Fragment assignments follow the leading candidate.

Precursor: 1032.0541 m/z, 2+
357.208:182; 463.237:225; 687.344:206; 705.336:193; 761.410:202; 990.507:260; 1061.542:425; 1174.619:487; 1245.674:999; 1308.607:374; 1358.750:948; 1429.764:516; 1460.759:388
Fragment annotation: 463.237 (y4), 990.507 (y9), 1061.542 (y10 +A), 1174.619 (y11 +L), 1245.674 (y12 +A), 1358.750 (y13 +L), 1429.764 (y14 +A), 687.344 (b8-H2O)
Peptide: TYVGAAAALALAVDEALHLGH
Conf.: 0.90
Other possibilities: none in contention
Mods: none
Formula: C93H147N25O28
Error: +4.3 ppm
Intensity explained: 75%
Bonds covered: 7 of 20
Observed mass: 2062.094 Da
Order not fixed by the main ion series: T1-A7, V13-L17, H18-H21

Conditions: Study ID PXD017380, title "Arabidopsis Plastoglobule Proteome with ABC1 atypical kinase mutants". The sample is from Arabidopsis thaliana. Conditions of this sample: strain: Col-0; time: 2.5 weeks growth; medium: soil, 16 hour photoperiod. The peptides come from proteins digested with trypsin. The instrument in this experiment was Q Exactive.